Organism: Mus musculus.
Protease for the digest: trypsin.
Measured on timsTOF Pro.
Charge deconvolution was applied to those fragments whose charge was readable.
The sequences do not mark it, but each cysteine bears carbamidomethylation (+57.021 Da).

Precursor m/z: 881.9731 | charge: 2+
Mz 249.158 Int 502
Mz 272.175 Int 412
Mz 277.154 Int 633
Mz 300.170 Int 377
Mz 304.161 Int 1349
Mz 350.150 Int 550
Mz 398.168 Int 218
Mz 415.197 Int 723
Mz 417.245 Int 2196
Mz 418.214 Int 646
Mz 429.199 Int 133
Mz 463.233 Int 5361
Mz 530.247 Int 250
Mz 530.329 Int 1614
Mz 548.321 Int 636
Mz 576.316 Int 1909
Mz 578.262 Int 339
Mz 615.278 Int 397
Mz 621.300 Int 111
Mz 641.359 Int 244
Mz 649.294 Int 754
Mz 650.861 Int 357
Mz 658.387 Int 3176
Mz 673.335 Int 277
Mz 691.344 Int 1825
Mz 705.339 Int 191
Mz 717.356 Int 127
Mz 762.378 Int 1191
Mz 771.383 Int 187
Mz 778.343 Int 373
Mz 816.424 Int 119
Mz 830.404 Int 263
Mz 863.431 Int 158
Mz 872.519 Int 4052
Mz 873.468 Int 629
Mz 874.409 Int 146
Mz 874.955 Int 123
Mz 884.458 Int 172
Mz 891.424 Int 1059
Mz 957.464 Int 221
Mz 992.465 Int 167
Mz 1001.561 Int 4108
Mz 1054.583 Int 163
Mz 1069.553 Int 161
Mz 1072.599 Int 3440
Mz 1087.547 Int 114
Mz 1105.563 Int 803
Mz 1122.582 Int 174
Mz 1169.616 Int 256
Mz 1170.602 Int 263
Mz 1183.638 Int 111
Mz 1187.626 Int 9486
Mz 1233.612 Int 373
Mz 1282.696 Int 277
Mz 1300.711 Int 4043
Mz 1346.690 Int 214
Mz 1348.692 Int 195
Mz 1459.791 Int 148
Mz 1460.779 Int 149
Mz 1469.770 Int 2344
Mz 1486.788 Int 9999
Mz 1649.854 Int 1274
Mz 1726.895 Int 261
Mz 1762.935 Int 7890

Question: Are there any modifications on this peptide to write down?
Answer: Affirmative: hydroxyisobutyrylation on K8.

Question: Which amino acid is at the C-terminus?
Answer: The residue is arginine (R).

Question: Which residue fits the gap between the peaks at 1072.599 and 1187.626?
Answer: The observed gap, 115.027, agrees with the residue mass of aspartate (D), 115.027.

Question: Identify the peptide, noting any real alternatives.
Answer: LYWIDAEK(+86.04)QIIER
Estimated confidence: 0.90

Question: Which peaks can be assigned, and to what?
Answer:
y2+ +ER 304.161
y3+ +I 417.245
y4+ +I 530.329
y5+ +Q 658.387
y6+ +K(+86.04) 872.519
y7+ +E 1001.561
y8+ +A 1072.599
y9+ +D 1187.626
y10+ +I 1300.711
y10++ 650.861
y11+ +W 1486.788
y12+ +Y 1649.854
b2+ +LY 277.154
b3+ +W 463.233
b4+ +I 576.316
b5+ +D 691.344
b6+ +A 762.378
b7+ +E 891.424
b8+ +K(+86.04) 1105.563
b9+ +Q 1233.612
b10+ +I 1346.690
b11+ +I 1459.791
y5-NH3+ 641.359
y8-H2O+ 1054.583
y9-H2O+ 1169.616
y9-NH3+ 1170.602
y10-H2O+ 1282.696
y11-NH3+ 1469.770
y12-H2O++ 816.424
b5-H2O+ 673.335
b8-H2O+ 1087.547
a2+ 249.158
a4+ 548.321
a7+ 863.431
parent+ 1762.935
int. WI-CO 272.175
int. WI 300.170
int. YW 350.150
int. WID 415.197
int. IDAE 429.199
int. DAEK(+86.04) 530.247
int. YWID 578.262

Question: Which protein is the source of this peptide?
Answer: Low-density lipoprotein receptor-related protein 2 (Lrp2, A2ARV4), residues 3243 to 3255.

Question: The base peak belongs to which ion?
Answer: Ion y11+ is the peak at m/z 1486.788: the last 11 residues (WIDAEKQIIER), charge 1+.

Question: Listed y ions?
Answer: y2, y3, y4, y5, y6, y7, y8, y9, y10, y11 and y12.